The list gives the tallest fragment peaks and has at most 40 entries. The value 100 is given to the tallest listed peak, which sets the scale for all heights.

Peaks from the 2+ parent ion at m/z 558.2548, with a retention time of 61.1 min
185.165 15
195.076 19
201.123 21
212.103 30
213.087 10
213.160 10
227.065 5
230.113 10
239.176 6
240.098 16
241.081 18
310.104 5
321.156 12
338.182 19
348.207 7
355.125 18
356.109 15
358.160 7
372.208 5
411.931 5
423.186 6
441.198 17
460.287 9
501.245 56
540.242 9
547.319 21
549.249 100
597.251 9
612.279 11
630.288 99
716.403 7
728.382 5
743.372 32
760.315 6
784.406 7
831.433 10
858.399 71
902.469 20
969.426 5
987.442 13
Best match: QEDIEYYR
Assignment confidence: 99%
Also possible: none close
Formula: C49H70N12O18
Mass error: +1.7 ppm
Bond coverage: 6 of 7
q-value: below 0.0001
From protein: P-II family protein (CT0134, Q8KG34)
Position in protein: 39-46
Order taken from the database: Y7-R8
Matched peaks:
185.165 15 ?
195.076 19 ?
201.123 21 ?
212.103 30 ?
213.087 10 ?
213.160 10 ?
227.065 5 ?
230.113 10 a2
239.176 6 ?
240.098 16 b2-H2O
241.081 18 b2-NH3
310.104 5 ?
321.156 12 y2-NH3
338.182 19 y2
348.207 7 ?
355.125 18 b3-H2O
356.109 15 b3-NH3
358.160 7 internal EDI
372.208 5 ?
411.931 5 ?
423.186 6 ?
441.198 17 ?
460.287 9 ?
501.245 56 y3
540.242 9 ?
547.319 21 ?
549.249 100 parent-H2O(2+)
597.251 9 b5-H2O
612.279 11 y4-H2O
630.288 99 y4
716.403 7 ?
728.382 5 ?
743.372 32 y5
760.315 6 b6-H2O
784.406 7 ?
831.433 10 ?
858.399 71 y6
902.469 20 ?
969.426 5 y7-H2O
987.442 13 y7

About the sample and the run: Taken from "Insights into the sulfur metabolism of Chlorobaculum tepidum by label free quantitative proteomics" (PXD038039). The sample originates from Chlorobaculum tepidum TLS. Label-free proteomics of the green sulfur bacterium Chlorobaculum tepidum at different metabolic states: sulfur production (10 h), start (20 h) and end (40 h) of sulfur consumption after incubation. Whole cell lysates and purified extracellular sulfur globules were analysed. Sample conditions: material: whole cell lysate; time: 20 hours post incubation. Proteolysis was carried out with trypsin. The technique used to fragment the peptides was HCD.